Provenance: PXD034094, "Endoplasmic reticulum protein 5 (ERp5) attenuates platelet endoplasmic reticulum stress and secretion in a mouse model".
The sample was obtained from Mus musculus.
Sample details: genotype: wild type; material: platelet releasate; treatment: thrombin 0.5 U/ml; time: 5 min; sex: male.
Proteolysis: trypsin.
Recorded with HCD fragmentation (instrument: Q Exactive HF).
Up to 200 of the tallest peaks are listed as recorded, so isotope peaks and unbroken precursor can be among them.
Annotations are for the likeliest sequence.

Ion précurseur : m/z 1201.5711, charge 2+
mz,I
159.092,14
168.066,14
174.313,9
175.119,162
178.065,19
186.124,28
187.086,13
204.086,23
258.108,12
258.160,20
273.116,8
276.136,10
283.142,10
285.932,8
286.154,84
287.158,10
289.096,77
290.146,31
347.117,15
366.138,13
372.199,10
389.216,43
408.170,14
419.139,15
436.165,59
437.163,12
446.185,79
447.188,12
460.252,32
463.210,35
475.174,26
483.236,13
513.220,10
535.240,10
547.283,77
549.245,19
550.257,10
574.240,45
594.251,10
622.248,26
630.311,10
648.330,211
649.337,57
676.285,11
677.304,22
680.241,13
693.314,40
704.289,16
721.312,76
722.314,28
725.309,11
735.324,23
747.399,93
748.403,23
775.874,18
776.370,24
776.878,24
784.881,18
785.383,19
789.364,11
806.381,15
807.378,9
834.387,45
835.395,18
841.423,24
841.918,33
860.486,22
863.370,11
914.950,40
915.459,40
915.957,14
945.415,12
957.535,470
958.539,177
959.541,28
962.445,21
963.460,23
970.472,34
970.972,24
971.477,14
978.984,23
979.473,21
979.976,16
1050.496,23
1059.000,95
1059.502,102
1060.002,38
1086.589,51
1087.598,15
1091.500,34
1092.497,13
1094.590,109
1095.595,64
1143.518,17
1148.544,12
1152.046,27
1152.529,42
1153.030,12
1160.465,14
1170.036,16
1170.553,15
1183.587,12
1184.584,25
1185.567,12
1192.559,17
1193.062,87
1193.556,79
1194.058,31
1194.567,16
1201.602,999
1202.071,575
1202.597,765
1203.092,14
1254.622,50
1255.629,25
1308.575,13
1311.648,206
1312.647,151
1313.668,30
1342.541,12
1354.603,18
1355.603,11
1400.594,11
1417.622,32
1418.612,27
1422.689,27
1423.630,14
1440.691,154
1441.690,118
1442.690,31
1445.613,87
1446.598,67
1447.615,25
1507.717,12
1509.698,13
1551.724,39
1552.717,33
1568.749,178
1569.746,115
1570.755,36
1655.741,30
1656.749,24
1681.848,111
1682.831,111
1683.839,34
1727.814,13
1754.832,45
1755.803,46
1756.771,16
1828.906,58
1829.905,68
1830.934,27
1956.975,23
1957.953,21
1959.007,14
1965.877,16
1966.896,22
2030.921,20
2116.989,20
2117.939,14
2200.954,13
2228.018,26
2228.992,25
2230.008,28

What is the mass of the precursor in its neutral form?
2401.128 Da. Working: subtract the proton mass 1.00728 from the m/z, then multiply by 2.

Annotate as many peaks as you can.
y1 +R (175.119), y2 +D (290.146), y3 +V (389.216), y4 +A (460.252), y5 +S (547.283), y6 +T (648.330), y7 +V (747.399), y8 +L (860.486), y9 +P (957.535), y10 +H (1094.590), y11 +C(cam) (1254.622), y12 +G (1311.648), y13 +E (1440.691), y14 +Q (1568.749), y14++ (784.881), y15 +L (1681.848), y15++ (841.423), y16 +F (1828.906), y16++ (914.950), y17 +Q (1956.975), y17++ (978.984), y18 +C(cam) (2116.989), y18++ (1059.000), y19++ +W (1152.046), b2 +VW (286.154), b3 +C(cam) (446.185), b4 +Q (574.240), b5 +F (721.312), b6 +L (834.387), b7 +Q (962.445), b8 +E (1091.500), b11 +GC(cam)H (1445.613), b13 +PL (1655.741), b14 +V (1754.832), b19 (2228.018), y2-NH3 (273.116), y6-H2O (630.311), y13-H2O (1422.689), y14-NH3 (1551.724), y14-H2O++ (775.874), y14-NH3++ (776.370), y17-NH3++ (970.472), y18-NH3++ (1050.496), y19-NH3++ (1143.518), b5-NH3 (704.289), b7-NH3 (945.415), a2 (258.160), a5 (693.314), a11 (1417.622), precursor-H2O++ (1192.559), precursor-NH3++ (1193.062), int(QE) (258.108), int(QF) (276.136), int(C(cam)Q) (289.096), int(WC(cam)) (347.117), int(C(cam)QF) (436.165), int(WC(cam)Q) (475.174), int(WC(cam)QF) (622.248), imm W (159.092), b2 M+1 (287.158), b3 M+1 (447.188), y6 M+1 (649.337), b5 M+1 (722.314), y7 M+1 (748.403), y14-NH3++ M+1 (776.878), y14++ M+1 (785.383), b6 M+1 (835.395), y15++ M+1 (841.918), y16++ M+1 (915.459), y16++ M+2 (915.957), y9 M+1 (958.539), y9 M+2 (959.541), y17-NH3++ M+1 (970.972), y17-NH3++ M+2 (971.477), y18++ M+1 (1059.502), y18++ M+2 (1060.002), b8 M+1 (1092.497), y10 M+1 (1095.595), precursor-NH3++ M+1 (1193.556), precursor-NH3++ M+2 (1194.058), precursor-NH3++ M+3 (1194.567), y11 M+1 (1255.629), y12 M+1 (1312.647), y13 M+1 (1441.690), y13 M+2 (1442.690), y14-NH3 M+1 (1552.717), y14 M+1 (1569.746), y14 M+2 (1570.755), b13 M+1 (1656.749), y16 M+1 (1829.905)

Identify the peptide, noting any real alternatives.
VWC(cam)QFLQEGC(cam)HPLVTSAVDR
Estimated confidence: confident, 99%
Runners-up: none

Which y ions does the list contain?
y1, y2, y3, y4, y5, y6, y7, y8, y9, y10, y11, y12, y13, y14, y15, y16, y17, y18 and y19.